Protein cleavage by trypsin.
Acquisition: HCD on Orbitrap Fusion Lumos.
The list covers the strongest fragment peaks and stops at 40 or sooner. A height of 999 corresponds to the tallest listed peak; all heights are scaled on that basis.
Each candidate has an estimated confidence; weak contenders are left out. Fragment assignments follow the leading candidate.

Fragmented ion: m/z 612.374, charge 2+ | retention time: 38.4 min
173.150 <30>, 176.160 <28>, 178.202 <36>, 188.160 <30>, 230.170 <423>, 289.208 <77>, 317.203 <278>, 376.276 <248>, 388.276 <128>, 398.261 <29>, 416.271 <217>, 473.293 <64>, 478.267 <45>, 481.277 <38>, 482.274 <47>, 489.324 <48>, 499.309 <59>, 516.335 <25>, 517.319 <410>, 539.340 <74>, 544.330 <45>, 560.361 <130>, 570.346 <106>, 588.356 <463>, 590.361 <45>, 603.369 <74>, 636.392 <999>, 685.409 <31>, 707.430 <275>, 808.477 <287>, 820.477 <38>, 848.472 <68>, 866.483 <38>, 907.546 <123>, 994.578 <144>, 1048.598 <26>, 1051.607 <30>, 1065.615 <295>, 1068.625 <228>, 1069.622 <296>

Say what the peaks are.
376.276 [y1], 539.340 [y2], 636.392 [y3], 707.430 [y4], 808.477 [y5], 907.546 [y6], 317.203 [b1], 416.271 [b2], 517.319 [b3], 588.356 [b4], 685.409 [b5], 848.472 [b6], 398.261 [b2-H2O], 499.309 [b3-H2O], 570.346 [b4-H2O], 289.208 [a1], 388.276 [a2], 489.324 [a3], 560.361 [a4], 820.477 [a6], 603.369 [p-H2O(2+)], 230.170 [cleaved tag]

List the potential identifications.
[+229.1629]-SVTAPYK[+229.1629]
Confidence: very high

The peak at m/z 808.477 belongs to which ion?
The ion y5 gives the peak at m/z 808.477; it corresponds to the last 5 residues (TAPYK), charge 1+.

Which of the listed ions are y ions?
y1, y2, y3, y4, y5 and y6.